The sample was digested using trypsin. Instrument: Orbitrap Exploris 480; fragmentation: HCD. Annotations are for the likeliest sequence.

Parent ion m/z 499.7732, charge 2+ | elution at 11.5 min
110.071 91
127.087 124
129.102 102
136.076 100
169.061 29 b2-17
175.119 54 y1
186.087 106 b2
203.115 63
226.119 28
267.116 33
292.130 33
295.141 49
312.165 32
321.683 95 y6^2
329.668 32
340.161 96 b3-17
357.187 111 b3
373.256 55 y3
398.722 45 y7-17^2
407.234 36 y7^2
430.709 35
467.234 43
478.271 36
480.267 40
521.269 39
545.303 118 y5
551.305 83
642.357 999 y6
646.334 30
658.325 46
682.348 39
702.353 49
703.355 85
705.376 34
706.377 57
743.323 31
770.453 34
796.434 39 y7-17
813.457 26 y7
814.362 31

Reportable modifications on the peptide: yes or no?
Yes. Modification(s): carbamylation on K3.

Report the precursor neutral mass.
The expression (m/z − 1.00728) × 2 evaluates to 997.532 Da.

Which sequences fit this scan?
* ANK(carb)PGDVVR - 0.90

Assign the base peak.
You are looking at y6 at m/z 642.357, which corresponds to the last 6 residues (PGDVVR), charge 1+.